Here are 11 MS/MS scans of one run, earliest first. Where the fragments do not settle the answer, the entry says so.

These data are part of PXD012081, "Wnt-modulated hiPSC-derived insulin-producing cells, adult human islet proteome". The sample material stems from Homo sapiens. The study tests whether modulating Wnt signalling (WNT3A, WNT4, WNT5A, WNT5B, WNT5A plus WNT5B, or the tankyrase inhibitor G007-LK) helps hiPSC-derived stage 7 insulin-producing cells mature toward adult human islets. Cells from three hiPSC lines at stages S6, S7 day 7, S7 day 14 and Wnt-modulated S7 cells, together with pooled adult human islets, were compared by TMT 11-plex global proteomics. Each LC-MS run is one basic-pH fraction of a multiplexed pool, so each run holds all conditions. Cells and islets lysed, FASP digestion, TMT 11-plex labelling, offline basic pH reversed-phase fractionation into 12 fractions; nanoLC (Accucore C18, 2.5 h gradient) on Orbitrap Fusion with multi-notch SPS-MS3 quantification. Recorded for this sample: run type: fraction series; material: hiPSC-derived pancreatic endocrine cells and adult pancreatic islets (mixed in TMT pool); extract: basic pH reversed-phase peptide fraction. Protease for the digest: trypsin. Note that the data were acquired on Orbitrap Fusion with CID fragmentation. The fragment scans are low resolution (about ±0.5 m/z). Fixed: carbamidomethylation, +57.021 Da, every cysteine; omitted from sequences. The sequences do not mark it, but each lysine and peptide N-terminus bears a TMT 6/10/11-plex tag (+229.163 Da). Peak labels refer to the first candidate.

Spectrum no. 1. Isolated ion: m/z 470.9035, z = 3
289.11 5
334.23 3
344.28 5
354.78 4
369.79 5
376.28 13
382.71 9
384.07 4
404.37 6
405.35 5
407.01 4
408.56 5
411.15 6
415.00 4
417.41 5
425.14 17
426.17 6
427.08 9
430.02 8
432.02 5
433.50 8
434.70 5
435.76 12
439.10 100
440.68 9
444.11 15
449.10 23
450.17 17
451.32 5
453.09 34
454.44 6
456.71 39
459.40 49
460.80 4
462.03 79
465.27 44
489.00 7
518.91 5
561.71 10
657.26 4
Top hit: unassigned

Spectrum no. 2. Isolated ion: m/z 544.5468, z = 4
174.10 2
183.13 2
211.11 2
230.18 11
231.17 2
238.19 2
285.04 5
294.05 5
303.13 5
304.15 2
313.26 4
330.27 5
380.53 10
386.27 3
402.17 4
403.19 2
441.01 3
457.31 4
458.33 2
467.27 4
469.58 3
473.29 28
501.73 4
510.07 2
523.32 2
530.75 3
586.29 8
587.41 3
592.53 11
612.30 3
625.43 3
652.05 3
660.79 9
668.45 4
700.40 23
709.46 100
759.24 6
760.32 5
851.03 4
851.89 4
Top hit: unassigned

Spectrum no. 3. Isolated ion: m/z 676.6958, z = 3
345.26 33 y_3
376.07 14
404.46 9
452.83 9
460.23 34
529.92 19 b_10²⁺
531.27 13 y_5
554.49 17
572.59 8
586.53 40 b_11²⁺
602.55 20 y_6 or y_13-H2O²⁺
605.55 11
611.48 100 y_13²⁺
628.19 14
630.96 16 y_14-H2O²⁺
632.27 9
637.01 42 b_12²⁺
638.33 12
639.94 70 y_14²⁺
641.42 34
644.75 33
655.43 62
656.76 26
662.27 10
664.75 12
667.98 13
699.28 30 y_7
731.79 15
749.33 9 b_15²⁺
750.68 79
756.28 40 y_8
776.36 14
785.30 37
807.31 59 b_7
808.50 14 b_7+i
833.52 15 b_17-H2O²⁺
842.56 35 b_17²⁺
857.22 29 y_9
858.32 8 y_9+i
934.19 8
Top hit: GPP(ox)GPVGPPGLTGPAGEP(ox)GR
ID confidence: unlikely, 35%

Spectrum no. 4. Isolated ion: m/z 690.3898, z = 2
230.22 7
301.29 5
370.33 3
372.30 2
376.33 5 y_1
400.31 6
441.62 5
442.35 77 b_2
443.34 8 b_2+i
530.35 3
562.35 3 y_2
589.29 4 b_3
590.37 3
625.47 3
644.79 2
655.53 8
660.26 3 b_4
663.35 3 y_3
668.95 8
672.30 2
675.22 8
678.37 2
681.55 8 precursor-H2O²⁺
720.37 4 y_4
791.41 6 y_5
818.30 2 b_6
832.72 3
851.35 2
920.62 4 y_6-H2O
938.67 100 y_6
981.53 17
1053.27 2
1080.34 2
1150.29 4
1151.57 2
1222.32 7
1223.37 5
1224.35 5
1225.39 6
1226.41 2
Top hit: PN(deam)FAGTWK
ID confidence: confident, 99%
Error: -0.0 ppm
Species: Homo sapiens

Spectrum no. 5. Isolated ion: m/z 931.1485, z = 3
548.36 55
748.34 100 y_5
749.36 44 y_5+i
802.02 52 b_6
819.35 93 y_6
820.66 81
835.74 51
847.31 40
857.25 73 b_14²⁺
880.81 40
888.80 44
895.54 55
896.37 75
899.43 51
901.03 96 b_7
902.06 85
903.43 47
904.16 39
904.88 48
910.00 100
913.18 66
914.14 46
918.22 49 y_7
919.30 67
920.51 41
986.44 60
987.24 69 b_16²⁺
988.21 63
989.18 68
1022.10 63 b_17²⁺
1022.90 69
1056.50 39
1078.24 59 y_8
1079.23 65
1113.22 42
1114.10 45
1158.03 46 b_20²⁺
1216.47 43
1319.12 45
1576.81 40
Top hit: LGCNAGVSPSFQ(deam)QHCVASLATK
ID confidence: unlikely, 30%
Also possible: LGCNAGVSPSFQQ(deam)HCVASLATK - unlikely, 30%; LGCNAGVSPSFQQHCVASLATK isolated at M+1 - unlikely, 5%; LGCN(deam)AGVSPSFQQHCVASLATK - unlikely, 5%

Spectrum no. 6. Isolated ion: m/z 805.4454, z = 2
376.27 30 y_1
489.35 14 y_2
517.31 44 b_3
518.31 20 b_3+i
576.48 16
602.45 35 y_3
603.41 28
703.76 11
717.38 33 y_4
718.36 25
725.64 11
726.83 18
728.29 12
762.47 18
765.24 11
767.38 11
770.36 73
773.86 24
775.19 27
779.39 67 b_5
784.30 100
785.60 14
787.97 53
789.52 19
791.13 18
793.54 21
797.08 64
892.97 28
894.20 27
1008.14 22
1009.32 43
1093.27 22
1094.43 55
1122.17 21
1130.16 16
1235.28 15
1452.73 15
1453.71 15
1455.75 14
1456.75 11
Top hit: TADN(deam)FNDILK
ID confidence: likely, 70%
Also possible: TADNFN(deam)DILK - unlikely, 15%
Species: Homo sapiens

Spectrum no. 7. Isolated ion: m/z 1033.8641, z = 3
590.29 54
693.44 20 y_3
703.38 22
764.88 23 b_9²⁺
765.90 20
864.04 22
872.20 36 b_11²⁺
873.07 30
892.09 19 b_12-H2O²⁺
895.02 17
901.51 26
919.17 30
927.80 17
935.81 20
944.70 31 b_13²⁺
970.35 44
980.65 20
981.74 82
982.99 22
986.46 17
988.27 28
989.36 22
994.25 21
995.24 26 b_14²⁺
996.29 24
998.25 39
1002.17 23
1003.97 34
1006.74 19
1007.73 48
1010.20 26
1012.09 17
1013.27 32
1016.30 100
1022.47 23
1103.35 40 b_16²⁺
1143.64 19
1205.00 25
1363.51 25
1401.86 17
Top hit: KIAELEEEQSQGSTTN(deam)SDWMK
ID confidence: unlikely, 35%
Also possible: KIAELEEEQSQ(deam)GSTTNSDWMK - unlikely, 10%

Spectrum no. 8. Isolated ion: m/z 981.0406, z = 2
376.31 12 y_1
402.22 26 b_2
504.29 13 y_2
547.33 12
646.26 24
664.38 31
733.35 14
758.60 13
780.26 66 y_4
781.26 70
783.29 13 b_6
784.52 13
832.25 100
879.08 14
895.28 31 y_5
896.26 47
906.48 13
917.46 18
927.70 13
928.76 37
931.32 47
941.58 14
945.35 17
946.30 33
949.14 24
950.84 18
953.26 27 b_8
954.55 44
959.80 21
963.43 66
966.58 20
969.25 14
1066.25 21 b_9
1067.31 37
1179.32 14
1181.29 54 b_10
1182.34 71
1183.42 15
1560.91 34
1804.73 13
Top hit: GDGPVQGIIN(deam)FEQK
ID confidence: probable, 90%
Also possible: GDGPVQ(deam)GIINFEQK - unlikely, 5%
Error: -0.2 ppm
Species: Homo sapiens

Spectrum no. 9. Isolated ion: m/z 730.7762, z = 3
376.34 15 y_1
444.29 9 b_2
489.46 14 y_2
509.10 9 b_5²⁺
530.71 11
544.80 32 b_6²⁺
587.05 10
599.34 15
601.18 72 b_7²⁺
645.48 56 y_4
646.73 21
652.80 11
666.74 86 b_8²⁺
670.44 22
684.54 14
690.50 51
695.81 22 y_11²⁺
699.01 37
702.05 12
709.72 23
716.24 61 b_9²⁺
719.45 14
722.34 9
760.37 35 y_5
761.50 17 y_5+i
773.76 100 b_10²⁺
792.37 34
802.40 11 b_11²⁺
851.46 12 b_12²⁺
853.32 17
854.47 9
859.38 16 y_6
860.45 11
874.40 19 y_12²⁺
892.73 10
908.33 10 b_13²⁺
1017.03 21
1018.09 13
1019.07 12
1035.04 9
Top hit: VDKQSALMVN(deam)GVLK
ID confidence: confident, 98%
Error: +0.3 ppm
Species: Homo sapiens

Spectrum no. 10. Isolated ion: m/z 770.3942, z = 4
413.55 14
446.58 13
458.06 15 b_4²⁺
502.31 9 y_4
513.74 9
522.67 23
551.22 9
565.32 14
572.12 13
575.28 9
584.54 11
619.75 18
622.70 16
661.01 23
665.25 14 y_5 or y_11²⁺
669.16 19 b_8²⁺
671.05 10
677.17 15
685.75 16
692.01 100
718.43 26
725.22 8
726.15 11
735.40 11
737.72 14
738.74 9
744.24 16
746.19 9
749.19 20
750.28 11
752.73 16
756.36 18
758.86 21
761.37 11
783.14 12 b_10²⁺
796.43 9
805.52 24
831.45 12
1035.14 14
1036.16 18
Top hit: LVKDGEHVIDQGDDGDNFYVIDR isolated at M+1
ID confidence: likely, 75%

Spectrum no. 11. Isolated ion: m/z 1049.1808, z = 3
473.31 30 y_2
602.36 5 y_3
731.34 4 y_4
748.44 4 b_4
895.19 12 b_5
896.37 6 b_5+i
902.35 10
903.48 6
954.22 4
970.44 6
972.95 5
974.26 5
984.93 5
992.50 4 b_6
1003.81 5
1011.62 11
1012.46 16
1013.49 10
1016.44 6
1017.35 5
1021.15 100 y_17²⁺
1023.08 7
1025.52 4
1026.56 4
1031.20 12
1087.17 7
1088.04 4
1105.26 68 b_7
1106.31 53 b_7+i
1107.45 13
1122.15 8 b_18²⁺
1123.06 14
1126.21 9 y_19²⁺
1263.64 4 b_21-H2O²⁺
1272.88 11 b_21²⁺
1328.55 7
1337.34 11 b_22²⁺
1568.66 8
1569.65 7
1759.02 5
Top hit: LLEYM(ox)PLPPEEAENGENAGN(deam)EEPK
ID confidence: possible, 40%
Also possible: LLEYM(ox)PLPPEEAEN(deam)GENAGNEEPK - unlikely, 25%; LLEYM(ox)PLPPEEAENGEN(deam)AGNEEPK - unlikely, 5%